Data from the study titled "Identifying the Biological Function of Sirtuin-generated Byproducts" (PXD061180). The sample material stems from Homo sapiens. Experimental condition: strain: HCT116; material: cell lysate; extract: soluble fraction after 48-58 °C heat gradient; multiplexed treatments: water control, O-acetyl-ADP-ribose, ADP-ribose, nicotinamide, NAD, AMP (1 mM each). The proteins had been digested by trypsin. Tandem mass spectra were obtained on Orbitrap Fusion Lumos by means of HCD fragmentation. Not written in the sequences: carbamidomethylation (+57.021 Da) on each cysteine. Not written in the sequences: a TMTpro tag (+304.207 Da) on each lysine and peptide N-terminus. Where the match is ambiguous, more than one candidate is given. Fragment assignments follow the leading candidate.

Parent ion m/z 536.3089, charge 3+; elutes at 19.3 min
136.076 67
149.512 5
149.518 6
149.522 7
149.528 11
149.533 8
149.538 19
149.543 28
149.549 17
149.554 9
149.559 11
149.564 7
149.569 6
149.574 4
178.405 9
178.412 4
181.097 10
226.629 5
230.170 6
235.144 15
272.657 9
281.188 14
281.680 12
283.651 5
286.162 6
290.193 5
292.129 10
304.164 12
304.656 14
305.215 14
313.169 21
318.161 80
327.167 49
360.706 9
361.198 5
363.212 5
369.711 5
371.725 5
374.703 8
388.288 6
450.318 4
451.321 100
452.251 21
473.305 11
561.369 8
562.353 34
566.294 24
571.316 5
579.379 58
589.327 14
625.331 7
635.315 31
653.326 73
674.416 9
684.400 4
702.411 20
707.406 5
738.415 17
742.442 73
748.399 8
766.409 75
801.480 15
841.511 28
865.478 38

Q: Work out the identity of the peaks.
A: imm(Y) at 136.076 | y2-NH3^2+ at 281.680 | y2^2+ at 290.193 | int(YQ) at 292.129 | whole tag at 305.215 | y3-NH3^2+ at 363.212 | y3^2+ at 371.725 | y1 at 451.321 | b1 at 452.251 | y2-H2O at 561.369 | y2-NH3 at 562.353 | b2 at 566.294 | y2 at 579.379 | b3-CH4SO at 589.327 | a3 at 625.331 | b3-H2O at 635.315 | b3 at 653.326 | b4-CH4SO at 702.411 | a4 at 738.415 | y3 at 742.442 | b4-H2O at 748.399 | b4 at 766.409 | b5-CH4SO at 801.480 | y4 at 841.511 | b5 at 865.478

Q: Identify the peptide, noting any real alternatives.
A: M[Oxidation]NSIVYQK
Probability: 99%

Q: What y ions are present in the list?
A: y1, y2, y3 and y4.